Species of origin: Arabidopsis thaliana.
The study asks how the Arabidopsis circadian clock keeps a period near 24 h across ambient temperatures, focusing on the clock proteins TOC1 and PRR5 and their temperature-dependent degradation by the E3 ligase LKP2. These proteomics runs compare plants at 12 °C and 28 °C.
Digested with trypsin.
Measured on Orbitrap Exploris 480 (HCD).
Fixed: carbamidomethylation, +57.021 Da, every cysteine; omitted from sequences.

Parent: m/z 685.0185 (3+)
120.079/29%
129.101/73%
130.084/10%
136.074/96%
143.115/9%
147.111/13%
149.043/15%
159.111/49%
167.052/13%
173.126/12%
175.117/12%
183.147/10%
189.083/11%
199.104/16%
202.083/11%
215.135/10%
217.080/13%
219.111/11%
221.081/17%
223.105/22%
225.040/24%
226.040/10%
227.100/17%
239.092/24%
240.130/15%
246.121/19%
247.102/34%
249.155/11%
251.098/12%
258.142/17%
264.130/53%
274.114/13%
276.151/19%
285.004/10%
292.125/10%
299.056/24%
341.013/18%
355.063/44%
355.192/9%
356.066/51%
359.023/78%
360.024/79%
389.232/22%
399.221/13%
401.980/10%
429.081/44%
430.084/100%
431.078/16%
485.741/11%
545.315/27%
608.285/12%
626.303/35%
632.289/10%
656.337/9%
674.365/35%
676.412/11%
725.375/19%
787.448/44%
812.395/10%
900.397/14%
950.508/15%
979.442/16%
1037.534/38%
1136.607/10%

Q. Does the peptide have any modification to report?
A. Negative.

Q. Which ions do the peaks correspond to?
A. y1-H2O+ (129.101); y1-NH3+ (130.084); Imm-Y (136.074); y1+ (147.111); y2-H2O+ (258.142); a2+ (264.130); b2-H2O+ (274.114); y2+ (276.151); b2+ (292.125); PEK internal (355.192); y3+ (389.232); LEGV internal (399.221); y5+ (545.315); PEKEAA internal (626.303); y6+ (674.365); y7+ (787.448); b8-NH3+ (900.397); y8+ (950.508); y9+ (1037.534); y10+ (1136.607)

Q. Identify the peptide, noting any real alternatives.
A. QYPEKEAAVSYLEGVIEK
Match probability: 0.99

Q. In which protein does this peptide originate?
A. 26S proteasome non-ATPase regulatory subunit 13 homolog B (RPN9B, Q8GYA6), residues 85 to 102; the same sequence is also encoded elsewhere (other genes: 2).

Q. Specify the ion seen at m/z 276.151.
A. The ion y2+ accounts for m/z 276.151: the last 2 residues (EK), charge 1+.

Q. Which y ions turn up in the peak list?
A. y1, y2, y3, y5, y6, y7, y8, y9 and y10.

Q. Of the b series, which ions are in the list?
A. b2.